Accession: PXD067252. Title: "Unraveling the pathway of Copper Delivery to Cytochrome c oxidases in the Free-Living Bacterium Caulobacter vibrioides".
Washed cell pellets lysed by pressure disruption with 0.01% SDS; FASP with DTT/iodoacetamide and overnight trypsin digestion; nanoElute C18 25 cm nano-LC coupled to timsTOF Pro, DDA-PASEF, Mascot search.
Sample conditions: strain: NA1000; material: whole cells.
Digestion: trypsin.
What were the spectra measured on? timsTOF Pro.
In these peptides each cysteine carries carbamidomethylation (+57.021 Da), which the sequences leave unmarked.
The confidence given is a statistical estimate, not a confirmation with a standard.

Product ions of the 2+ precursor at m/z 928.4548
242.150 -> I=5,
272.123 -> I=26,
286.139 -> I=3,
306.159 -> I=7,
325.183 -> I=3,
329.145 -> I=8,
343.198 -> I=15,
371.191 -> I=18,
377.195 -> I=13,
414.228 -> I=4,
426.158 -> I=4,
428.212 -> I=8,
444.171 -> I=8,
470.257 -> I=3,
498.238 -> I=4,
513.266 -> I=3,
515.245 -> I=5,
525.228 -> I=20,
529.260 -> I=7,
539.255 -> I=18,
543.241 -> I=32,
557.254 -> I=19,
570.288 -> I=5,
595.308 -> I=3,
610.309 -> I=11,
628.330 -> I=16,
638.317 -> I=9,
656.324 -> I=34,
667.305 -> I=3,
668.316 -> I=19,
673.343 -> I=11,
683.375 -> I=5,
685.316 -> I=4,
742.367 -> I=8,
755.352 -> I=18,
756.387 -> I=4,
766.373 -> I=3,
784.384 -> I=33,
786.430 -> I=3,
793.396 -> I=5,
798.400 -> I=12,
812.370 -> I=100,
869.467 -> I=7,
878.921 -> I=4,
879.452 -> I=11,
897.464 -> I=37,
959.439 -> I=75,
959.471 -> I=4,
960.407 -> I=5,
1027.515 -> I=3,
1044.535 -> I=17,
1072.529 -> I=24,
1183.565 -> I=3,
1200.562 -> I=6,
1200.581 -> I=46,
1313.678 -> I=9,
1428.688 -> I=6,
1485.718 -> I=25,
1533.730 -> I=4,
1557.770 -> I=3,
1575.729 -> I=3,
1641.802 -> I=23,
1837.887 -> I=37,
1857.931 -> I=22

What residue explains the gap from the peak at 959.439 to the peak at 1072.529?
Gap of 113.090 observed, consistent with residue mass 113.084 for leucine or isoleucine (L/I).

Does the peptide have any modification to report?
Nope.

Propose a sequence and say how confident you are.
VDGVGDIQLFGSQYAMR
How sure: 0.99

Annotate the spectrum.
242.150 -> int IQ, 272.123 -> b3, 286.139 -> int GDI, 306.159 -> y2, 329.145 -> int DGVG, 343.198 -> a4, 371.191 -> b4, 377.195 -> y3, 428.212 -> b5, 470.257 -> int DIQL, 515.245 -> a6, 525.228 -> b6-H2O, 543.241 -> b6, 628.330 -> a7, 638.317 -> b7-H2O, 656.324 -> b7, 668.316 -> y5, 755.352 -> y6, 756.387 -> a8, 766.373 -> b8-H2O, 784.384 -> b8, 812.370 -> y7, 869.467 -> a9, 878.921 -> y16++, 879.452 -> b9-H2O, 897.464 -> b9, 959.439 -> y8, 1027.515 -> b10-NH3, 1044.535 -> b10, 1072.529 -> y9, 1183.565 -> y10-NH3, 1200.581 -> y10, 1313.678 -> y11, 1428.688 -> y12, 1485.718 -> y13, 1533.730 -> b15-NH3, 1641.802 -> y15

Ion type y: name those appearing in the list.
y2, y3, y5, y6, y7, y8, y9, y10, y11, y12, y13, y15 and y16.

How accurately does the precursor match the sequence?
Expected m/z 928.4540; deviation +0.9 ppm.